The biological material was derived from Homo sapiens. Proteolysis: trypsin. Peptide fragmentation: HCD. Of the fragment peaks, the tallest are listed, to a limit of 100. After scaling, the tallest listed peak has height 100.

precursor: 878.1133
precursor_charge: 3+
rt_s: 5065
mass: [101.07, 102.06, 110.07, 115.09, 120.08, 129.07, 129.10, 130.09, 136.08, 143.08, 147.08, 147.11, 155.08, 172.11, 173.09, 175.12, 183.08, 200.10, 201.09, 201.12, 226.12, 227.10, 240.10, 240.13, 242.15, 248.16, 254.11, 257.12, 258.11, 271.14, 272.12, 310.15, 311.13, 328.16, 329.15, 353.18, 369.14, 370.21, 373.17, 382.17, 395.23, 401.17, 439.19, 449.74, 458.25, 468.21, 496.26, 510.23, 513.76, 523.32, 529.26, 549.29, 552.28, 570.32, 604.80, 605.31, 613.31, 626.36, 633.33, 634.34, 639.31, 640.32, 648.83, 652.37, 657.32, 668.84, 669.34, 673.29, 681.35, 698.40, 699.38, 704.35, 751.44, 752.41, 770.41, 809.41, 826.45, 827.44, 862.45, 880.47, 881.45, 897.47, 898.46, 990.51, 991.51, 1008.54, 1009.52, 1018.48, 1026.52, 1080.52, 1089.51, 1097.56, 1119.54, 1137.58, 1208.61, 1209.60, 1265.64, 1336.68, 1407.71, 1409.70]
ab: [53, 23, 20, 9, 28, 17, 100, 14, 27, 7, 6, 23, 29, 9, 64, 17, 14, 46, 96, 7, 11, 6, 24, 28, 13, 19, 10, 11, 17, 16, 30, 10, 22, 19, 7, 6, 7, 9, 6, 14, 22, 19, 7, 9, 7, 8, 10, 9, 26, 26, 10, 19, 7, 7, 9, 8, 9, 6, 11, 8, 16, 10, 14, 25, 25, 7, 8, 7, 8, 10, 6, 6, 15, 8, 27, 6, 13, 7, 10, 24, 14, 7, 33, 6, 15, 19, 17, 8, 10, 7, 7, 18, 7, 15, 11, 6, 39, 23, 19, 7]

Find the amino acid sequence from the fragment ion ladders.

Precursor m/z 878.1133 at 3+ works out to 2631.318 Da neutral mass.

The y-ion series, read from the C-terminus, with a start of 19.018 (water plus a proton):
y1 147.11: +128.09 = K
y2 248.16: +101.05 = T
y3 395.23: +147.07 = F
y4 523.32: +128.09 = K
y5 652.37: +129.05 = E
y6 751.44: +99.07 = V
y7 880.47: +129.03 = E
y8 1008.54: +128.07 = Q
y9 1137.58: +129.04 = E
y10 1208.61: +71.03 = A
y11 1265.64: +57.03 = G
y12 1336.68: +71.04 = A
y13 1407.71: +71.03 = A
What remains between the final y ion and the whole peptide (MH+)? 1224.62 = residues not identified by this step

With a proton (1.007) as the starting point, the b ladder from the N-terminus reads:
b2 201.09: +200.08 = a gap consistent with A + E
b3 272.12: +71.03 = A
b4 401.17: +129.05 = E
b5 529.26: +128.09 = K
b6 657.32: +128.06 = Q
b7 770.41: +113.09 = L/I
b8 898.46: +128.05 = Q
b9 1026.52: +128.06 = Q
b10 1097.56: +71.04 = A

Joining the ladders at b 1097.56 and y 1407.71: 128.06 = Q

Together the steps give <gap 200.08>AEKQLQQAQAAGAEQEVEKFTK, with each open stretch written as its mass. Read L as L or I.

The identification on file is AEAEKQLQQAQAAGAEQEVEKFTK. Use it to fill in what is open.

Gap 200.08 -> AE (200.080)
Its calculated mass is 2631.314 Da, and the precursor gives 2631.318.

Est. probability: 99%
Ion assignments: 147.11 (y1); 248.16 (y2); 395.23 (y3); 523.32 (y4); 652.37 (y5); 751.44 (y6); 880.47 (y7); 1008.54 (y8); 1137.58 (y9); 1208.61 (y10); 604.80 (y10²⁺); 1265.64 (y11); 633.33 (y11²⁺); 1336.68 (y12); 668.84 (y12²⁺); 1407.71 (y13); 704.35 (y13²⁺); 201.09 (b2); 272.12 (b3); 401.17 (b4); 529.26 (b5); 657.32 (b6); 770.41 (b7); 898.46 (b8); 449.74 (b8²⁺); 1026.52 (b9); 513.76 (b9²⁺); 1097.56 (b10); 549.29 (b10²⁺); 613.31 (b11²⁺); 648.83 (b12²⁺); 1119.54 (b21²⁺); 129.10 (y1-H2O); 130.09 (y1-NH3); 991.51 (y8-NH3); 496.26 (y8-NH3²⁺); 183.08 (b2-H2O); 254.11 (b3-H2O); 639.31 (b6-H2O); 1080.52 (b10-NH3); 640.32 (b12-NH3²⁺); 173.09 (a2); 373.17 (a4); 115.09 (internal AA-CO); 129.07 (internal AG); 143.08 (internal AA); 172.11 (internal QA-CO); 200.10 (internal QA); 240.10 (internal EQ-H2O); 242.15 (internal QL); 257.12 (internal QQ); 258.11 (internal EQ); 271.14 (internal AQA); 311.13 (internal AEQ-H2O); 328.16 (internal QQA); 329.15 (internal AEQ); 370.21 (internal QLQ); 101.07 (immonium Q); 102.06 (immonium E); 120.08 (immonium F); 669.34 (y12²⁺+i)